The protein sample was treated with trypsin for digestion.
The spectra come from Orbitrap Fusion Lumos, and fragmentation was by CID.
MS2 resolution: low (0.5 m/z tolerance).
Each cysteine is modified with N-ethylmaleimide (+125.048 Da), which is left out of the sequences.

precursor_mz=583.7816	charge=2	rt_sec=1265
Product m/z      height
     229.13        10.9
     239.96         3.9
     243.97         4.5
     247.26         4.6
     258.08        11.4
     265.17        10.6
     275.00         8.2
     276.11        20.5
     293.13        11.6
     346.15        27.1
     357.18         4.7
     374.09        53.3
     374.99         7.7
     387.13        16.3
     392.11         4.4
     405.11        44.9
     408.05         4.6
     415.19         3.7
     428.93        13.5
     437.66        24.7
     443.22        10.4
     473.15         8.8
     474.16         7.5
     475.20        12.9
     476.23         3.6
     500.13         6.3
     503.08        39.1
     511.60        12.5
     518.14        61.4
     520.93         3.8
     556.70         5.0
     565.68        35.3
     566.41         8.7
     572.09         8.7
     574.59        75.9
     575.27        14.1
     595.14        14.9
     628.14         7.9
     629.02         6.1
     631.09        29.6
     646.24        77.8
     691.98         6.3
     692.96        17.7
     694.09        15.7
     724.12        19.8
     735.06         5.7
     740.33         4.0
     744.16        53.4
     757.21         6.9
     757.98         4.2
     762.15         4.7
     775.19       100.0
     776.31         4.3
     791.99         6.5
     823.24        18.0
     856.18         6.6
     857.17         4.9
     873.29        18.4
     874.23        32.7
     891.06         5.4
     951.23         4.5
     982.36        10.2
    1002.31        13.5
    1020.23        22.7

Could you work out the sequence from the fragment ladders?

For the precursor at m/z 583.7816 in charge state 2+, the neutral mass is 1165.549 Da.

y ions in order from the C-terminus, measured from water plus a proton (19.018):
y2 276.11: +257.09 = a gap that could be A + W, or E + K/Q, or R + T
y3 405.11: +129.00 = E
y4 518.14: +113.03 = L/I
y5 646.24: +128.10 = K/Q
y6 775.19: +128.95 = E
y7 874.23: +99.04 = V
End of the y ladder to MH+: 292.33 = a gap that could be E + Y

In the b series, reading runs from the N-terminus and begins at a proton (1.007):
b2 293.13: +292.12 = a gap that could be E + Y
b3 392.11: +98.98 = V
b4 520.93: +128.82 = E
b6 762.15: +241.22 = a gap that could be K/Q + L/I
b8 1020.23: +258.08 = maybe E + E
Subtract the last b ion from the whole peptide (MH+, less water): 128.32 = K/Q

The complement of y 276.11 lies 128.78 from b 1020.23: E

Putting the steps together: (292.12 Da)VE(K/Q)LEE(K/Q). This is not a full sequence. Leu and Ile weigh the same, so both are written L.

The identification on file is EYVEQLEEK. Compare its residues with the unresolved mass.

EY weighs 292.106, for the gap of 292.12.
Its calculated mass is 1165.550 Da, and the precursor gives 1165.549.

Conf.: firm, 99%
What each peak is: 258.08: y2-H2O; 265.17: a2; 275.00: b2-H2O; 276.11: y2; 293.13: b2; 374.09: b3-H2O; 374.99: b3-H2O isotope; 387.13: y3-H2O; 392.11: b3; 405.11: y3; 437.66: y7²⁺; 500.13: y4-H2O; 503.08: b4-H2O; 518.14: y4; 520.93: b4; 574.59: parent-H2O²⁺; 628.14: y5-H2O; 631.09: b5-H2O; 646.24: y5; 744.16: b6-H2O; 757.21: y6-H2O; 762.15: b6; 775.19: y6; 776.31: y6 isotope; 856.18: y7-H2O; 873.29: b7-H2O; 874.23: y7; 1002.31: b8-H2O; 1020.23: b8